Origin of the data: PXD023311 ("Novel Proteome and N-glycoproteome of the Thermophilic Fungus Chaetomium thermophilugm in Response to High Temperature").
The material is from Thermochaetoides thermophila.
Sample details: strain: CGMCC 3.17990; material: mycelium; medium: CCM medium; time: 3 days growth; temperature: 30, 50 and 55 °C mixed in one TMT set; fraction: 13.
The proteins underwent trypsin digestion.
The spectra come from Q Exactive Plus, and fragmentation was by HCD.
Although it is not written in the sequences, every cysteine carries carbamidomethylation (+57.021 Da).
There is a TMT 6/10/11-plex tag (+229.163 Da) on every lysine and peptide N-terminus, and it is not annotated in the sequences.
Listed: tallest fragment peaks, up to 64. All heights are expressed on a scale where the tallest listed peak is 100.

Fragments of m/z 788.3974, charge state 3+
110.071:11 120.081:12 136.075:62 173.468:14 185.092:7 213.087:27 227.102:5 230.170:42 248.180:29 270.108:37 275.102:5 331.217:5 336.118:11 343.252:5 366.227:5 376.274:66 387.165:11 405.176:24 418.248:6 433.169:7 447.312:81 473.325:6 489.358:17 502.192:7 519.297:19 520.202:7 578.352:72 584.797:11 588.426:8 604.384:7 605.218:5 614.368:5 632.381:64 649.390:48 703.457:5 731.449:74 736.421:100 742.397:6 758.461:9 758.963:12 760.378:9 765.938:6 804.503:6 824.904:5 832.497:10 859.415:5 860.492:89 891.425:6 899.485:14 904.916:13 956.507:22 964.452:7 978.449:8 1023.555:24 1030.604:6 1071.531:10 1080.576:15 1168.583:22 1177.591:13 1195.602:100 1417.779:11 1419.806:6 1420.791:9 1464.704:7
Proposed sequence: TSTLVEYGDPN[Deamidated]GYSAMAK - confident
Monoisotopic mass: 2362.1768 Da
Share of listed intensity explained: 79%
Bond coverage: 17 of 17
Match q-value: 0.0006
Neutral mass: 2362.170 Da
Order not fixed by the main ion series: none
Fragment annotation:
110.071 11 unassigned
120.081 12 unassigned
136.075 62 Y immonium
173.468 14 unassigned
185.092 7 DP-CO internal
213.087 27 DP internal
227.102 5 unassigned
230.170 42 tag ion
248.180 29 unassigned
270.108 37 GDP internal
275.102 5 unassigned
331.217 5 b1
336.118 11 YGD internal
343.252 5 unassigned
366.227 5 unassigned
376.274 66 y1
387.165 11 unassigned
405.176 24 unassigned
418.248 6 b2
433.169 7 YGDP internal
447.312 81 y2
473.325 6 unassigned
489.358 17 unassigned
502.192 7 unassigned
519.297 19 b3
520.202 7 PN[Deamidated]GYS internal
578.352 72 y3
584.797 11 y9++
588.426 8 unassigned
604.384 7 a4
605.218 5 unassigned
614.368 5 b4-H2O
632.381 64 b4
649.390 48 y4
703.457 5 a5
731.449 74 b5
736.421 100 y5
742.397 6 unassigned
758.461 9 unassigned
758.963 12 unassigned
760.378 9 unassigned
765.938 6 unassigned
804.503 6 unassigned
824.904 5 unassigned
832.497 10 a6
859.415 5 unassigned
860.492 89 b6
891.425 6 unassigned
899.485 14 y6
904.916 13 unassigned
956.507 22 y7
964.452 7 unassigned
978.449 8 unassigned
1023.555 24 b7
1030.604 6 unassigned
1071.531 10 y8
1080.576 15 b8
1168.583 22 y9
1177.591 13 b9-H2O
1195.602 100 b9
1417.779 11 unassigned
1419.806 6 unassigned
1420.791 9 unassigned
1464.704 7 b12